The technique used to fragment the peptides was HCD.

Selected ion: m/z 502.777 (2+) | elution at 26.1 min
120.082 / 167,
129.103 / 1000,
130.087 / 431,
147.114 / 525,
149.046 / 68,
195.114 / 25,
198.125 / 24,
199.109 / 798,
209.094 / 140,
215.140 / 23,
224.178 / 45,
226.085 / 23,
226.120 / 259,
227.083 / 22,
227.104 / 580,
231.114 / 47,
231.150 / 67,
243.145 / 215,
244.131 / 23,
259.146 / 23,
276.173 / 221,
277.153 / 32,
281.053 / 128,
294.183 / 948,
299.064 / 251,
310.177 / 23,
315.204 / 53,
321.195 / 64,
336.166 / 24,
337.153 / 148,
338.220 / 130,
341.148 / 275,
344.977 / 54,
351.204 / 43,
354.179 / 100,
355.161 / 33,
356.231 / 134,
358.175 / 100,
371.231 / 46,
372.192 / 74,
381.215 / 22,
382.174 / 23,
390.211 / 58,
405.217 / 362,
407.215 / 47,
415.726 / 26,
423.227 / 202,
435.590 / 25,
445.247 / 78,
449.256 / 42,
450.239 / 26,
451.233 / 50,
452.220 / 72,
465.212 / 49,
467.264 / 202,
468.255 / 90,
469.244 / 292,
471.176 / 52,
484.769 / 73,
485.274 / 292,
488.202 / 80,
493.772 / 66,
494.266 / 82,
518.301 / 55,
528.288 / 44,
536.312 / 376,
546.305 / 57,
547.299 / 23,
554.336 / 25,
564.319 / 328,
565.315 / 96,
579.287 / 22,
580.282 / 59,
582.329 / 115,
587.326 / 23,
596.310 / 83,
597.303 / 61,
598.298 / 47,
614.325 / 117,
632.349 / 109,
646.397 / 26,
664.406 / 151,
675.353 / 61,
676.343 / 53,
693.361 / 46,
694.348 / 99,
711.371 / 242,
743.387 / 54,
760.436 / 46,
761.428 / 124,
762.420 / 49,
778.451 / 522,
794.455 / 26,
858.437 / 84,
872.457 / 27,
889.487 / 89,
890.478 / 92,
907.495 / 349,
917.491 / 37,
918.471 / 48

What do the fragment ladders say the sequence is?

For the precursor at m/z 502.777 in charge state 2+, the neutral mass is 1003.539 Da.

The y ladder begins at 19.018 (water plus a proton) and is read from the C-terminus:
y1 147.114: +128.096 = K
y2 294.183: +147.069 = F
y3 423.227: +129.044 = E
y4 536.312: +113.085 = L/I
y5 664.406: +128.094 = K
y6 778.451: +114.045 = N
y7 907.495: +129.044 = E
Whole peptide (MH+) minus the last y ion: 97.05 = P

For the b series, read from the N-terminus and start from a proton (1.007):
b2 227.104: +226.097 = tentatively E + P, order unknown
b3 341.148: +114.044 = N
b4 469.244: +128.096 = K
b5 582.329: +113.085 = L/I
b6 711.371: +129.042 = E
b7 858.437: +147.066 = F
Taking water and the last b ion from MH+ leaves 128.10 = K

The spectrum matches PENKIEFK, whose calculated mass is 1003.534 Da. Caveat: nothing in these steps tells L from I.

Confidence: confident
Explained peaks: y(1)-H2O (129.103) | y(2) (294.183) | a(2) (199.109) | b(2) (227.104) | y(1) (147.114) | y(6) (778.451) | y(1)-NH3 (130.087) | y(4) (536.312) | y(3)-H2O (405.217) | y(7) (907.495) | b(5)-H2O (564.319) | b(4) (469.244) | internal-ENKI (485.274) | b(3) (341.148) | b(4)-H2O++ (226.120) | b(6) (711.371) | y(2)-H2O (276.173) | internal-NK (243.145) | y(3) (423.227) | imm. F (120.082) | y(5) (664.406) | b(2)-H2O (209.094) | internal-NKI (356.231) | y(6)-NH3 (761.428) | b(5) (582.329) | internal-ENK-H2O (354.179) | b(6)-NH3 (694.348) | y(7)-H2O (889.487) | b(7) (858.437) | precursor-NH3++ (494.266) | y(7)-H2O++ (445.247) | internal-ENK (372.192) | b(4)-NH3 (452.220) | precursor-H2O++ (493.772) | y(4)-H2O (518.301) | b(4)-H2O (451.233) | b(6)-H2O (693.361) | y(6)-H2O (760.436) | internal-KIE (371.231) | y(2)-NH3 (277.153) | y(5)-H2O (646.397) | a(5) (554.336) | y(6)-NH3++ (381.215)